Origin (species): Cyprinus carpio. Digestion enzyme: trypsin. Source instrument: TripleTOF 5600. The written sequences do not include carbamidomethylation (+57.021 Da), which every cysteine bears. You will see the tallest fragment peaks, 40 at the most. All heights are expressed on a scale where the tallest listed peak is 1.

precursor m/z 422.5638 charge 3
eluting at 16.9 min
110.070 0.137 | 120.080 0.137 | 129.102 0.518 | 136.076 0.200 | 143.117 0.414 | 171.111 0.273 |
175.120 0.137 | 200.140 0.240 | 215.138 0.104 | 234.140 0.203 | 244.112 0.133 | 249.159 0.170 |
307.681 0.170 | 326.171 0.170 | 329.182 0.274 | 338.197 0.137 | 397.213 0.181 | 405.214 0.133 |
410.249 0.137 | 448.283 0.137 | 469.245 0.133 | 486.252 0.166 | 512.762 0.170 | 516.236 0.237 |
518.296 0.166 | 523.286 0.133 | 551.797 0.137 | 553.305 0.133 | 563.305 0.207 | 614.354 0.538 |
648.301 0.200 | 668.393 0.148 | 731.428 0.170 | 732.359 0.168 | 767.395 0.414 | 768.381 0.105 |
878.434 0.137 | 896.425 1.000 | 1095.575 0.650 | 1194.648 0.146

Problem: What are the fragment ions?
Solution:
  896.43 y8
  1095.58 y10
  129.10 y1-18
  143.12 a2
  767.40 y7
  329.18 int(AKE)
  171.11 b2
  200.14 int(AK)
  563.31 y5
  234.14 y2
  512.76 y9^2
  1194.65 y11
  120.08 immonium F
  448.28 y4
  878.43 y8-18
  215.14 int(TI)

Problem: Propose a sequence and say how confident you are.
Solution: AVAKEGFDTISK
Posterior probability: 99%

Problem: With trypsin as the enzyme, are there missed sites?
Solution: No cut occurred after K4, so the count is 1.

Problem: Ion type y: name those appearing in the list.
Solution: y2, y4, y5, y7, y8, y9, y10 and y11.